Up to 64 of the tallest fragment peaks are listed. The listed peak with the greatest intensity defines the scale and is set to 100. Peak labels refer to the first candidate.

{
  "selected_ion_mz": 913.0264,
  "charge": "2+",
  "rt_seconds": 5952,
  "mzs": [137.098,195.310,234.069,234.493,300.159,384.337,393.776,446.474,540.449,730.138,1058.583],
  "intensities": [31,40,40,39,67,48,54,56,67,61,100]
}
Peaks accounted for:
- y10, 1058.583
- b3, 300.159
Match: EVALLAGLIAEQLGGDKK
Estimated confidence: 60%
Precursor neutral mass: 1824.038 Da

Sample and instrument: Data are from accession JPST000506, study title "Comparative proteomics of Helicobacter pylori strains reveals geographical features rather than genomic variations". Bacterial cell lysates digested with trypsin, with phosphopeptide analysis; LC-MS/MS on Q Exactive and TripleTOF 5600 instruments. The protease here was trypsin.